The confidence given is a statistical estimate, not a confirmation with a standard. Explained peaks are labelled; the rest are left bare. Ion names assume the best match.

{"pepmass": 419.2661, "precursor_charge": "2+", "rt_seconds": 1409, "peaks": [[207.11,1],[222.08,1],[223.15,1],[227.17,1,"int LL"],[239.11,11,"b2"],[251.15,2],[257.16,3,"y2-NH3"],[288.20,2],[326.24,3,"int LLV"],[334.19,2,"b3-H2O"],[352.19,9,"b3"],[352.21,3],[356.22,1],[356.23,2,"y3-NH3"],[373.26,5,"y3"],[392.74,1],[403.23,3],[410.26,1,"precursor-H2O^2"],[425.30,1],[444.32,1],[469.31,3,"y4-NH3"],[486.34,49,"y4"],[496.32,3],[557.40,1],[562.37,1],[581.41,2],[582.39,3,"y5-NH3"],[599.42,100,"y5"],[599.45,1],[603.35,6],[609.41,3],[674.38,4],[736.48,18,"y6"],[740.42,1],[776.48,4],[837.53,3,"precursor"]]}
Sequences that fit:
  THLLVVR	0.98
PTMs: none
Theoretical neutral mass: 836.5232 Da
Protein match: Phosphonates-binding protein (CCNA_00367, A0A0H3C4D8)
Position in protein: 286-292
Termini: one end was not made by the enzyme
Order not shown by the fragments: V5-R7

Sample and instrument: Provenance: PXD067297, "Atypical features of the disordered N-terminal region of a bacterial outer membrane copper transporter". Sample source (organism): Caulobacter vibrioides NA1000. Sample conditions: strain: NA1000; medium: PYE. The digest was prepared with trypsin. MS instrument: timsTOF Pro.